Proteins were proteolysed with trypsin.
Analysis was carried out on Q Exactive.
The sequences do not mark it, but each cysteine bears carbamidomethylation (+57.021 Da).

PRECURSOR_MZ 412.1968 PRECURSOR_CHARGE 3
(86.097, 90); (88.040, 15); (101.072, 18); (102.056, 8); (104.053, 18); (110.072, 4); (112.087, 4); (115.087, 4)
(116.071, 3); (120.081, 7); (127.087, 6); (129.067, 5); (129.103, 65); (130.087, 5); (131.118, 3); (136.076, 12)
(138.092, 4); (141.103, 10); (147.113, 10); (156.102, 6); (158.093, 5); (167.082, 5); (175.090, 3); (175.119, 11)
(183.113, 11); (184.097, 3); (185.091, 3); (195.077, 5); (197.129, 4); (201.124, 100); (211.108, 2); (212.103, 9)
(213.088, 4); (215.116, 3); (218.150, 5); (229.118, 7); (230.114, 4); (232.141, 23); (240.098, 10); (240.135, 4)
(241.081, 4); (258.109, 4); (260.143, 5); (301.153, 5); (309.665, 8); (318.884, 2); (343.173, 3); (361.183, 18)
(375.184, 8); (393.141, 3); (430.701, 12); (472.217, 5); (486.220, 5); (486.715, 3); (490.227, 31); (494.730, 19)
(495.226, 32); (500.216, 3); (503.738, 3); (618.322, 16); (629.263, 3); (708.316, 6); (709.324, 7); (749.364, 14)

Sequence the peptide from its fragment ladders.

The precursor at m/z 412.1968 with charge 3+ has a neutral mass of 1233.569 Da.

Starting from water plus a proton (19.018), the y series reads from the C-terminus:
y1 175.119: +156.101 = R
y2 232.141: +57.022 = G
y3 361.183: +129.042 = E
y4 490.227: +129.044 = E
y5 618.322: +128.095 = K
y6 749.364: +131.042 = M
Intact peptide (MH+) less the final y ion: 485.21 = an unread stretch

From the N-terminus, the b series, with one proton (1.007) as its origin:
b2 229.118: +228.111 = a gap that may be D + L/I, or E + V, or M + P (this step gives no order)
b4 486.220: +257.102 = a gap that may be A + W, or C(+57.02) + P, or E + Q (this step gives no order)

That gives [228.111][257.102]MKEEGR; these steps do not settle the rest.

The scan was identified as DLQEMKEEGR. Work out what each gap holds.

DL accounts for the 228.111 gap (calc. 228.111).
QE accounts for the 257.102 gap (calc. 257.101).
Whole peptide: calculated 1233.566 Da, measured 1233.569.

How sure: firm, 99%
Ions assigned:
ion	m/z
a2	201.124
L/I immonium	86.097
y8-NH3^2	495.226
y4	490.227
y2	232.141
y8-H2O^2	494.730
y3	361.183
M immonium	104.053
Q immonium	101.072
y5	618.322
a1	88.040
y6	749.364
y7-H2O^2	430.701
y1	175.119
int QE-H2O	240.098
E immonium	102.056
y5^2	309.665
y6^2	375.184
b2	229.118
int MK	260.143
y1-NH3	158.093
b4	486.220
y4-H2O	472.217
y5-NH3^2	301.153
int QE-CO	230.114
int QE	258.109
R-NH3 immonium	112.087
y8^2	503.738
y2-NH3	215.116
y3-H2O	343.173
b2-H2O	211.108